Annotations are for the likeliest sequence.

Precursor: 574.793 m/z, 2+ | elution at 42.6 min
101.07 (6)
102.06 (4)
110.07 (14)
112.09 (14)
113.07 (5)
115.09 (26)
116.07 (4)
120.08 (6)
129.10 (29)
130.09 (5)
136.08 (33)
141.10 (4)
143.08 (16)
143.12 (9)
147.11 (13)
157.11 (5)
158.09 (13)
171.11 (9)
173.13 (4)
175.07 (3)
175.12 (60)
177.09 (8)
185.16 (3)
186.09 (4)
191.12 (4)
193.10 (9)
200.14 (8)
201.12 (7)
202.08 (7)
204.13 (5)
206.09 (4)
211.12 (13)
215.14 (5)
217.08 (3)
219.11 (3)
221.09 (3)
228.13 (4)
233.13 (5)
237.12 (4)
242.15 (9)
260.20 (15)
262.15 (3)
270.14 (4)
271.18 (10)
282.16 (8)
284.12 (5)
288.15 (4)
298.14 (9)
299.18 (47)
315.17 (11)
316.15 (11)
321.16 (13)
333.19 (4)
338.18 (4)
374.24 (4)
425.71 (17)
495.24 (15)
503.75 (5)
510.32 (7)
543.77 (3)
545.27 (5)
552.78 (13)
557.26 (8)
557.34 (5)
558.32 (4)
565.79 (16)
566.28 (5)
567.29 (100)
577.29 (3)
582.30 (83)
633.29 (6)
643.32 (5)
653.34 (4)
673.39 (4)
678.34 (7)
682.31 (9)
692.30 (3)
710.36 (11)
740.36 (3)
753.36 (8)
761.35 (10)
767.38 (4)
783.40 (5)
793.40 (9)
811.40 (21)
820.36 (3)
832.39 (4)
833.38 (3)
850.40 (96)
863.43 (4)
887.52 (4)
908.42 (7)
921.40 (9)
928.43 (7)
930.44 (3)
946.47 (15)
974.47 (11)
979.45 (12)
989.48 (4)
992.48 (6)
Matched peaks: R-NH3 immonium (112.09), a2 (115.09), Y immonium (136.08), b2 (143.08), y1-H2O (157.11), y1-NH3 (158.09), y1 (175.12), a3 (271.18), b3-NH3 (282.16), int. PAD (284.12), b3 (299.18), y2-NH3 (321.16), y2 (338.18), y8 2+ (425.71), y9-NH3 2+ (495.24), y9 2+ (503.75), p-H2O 2+ (565.79), p-NH3 2+ (566.28), y5 (567.29), b6 (582.30), b7 (653.34), y6 (682.31), b8 (710.36), y7 (753.36), a9 (783.40), b9-H2O (793.40), b9 (811.40), y8-H2O (832.39), y8-NH3 (833.38), y8 (850.40), a10 (946.47), b10 (974.47), y9-NH3 (989.48)
Best hit: AARPADAGTYR
Probability: 0.99
Other possibilities: none
PTMs: none
Molecular formula: C48H77N17O16
Calculated mass: 1147.5734 Da
Explained intensity: 62%
Bonds covered: 9 of 10
Termini: one end was not made by the enzyme

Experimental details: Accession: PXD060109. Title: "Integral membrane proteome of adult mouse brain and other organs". The sample analysed here came from Mus musculus. The sample: genotype: wild type; material: forebrain; extract: integral membrane fraction (carbonate-extracted); time: adult. Protein digestion was performed with trypsin.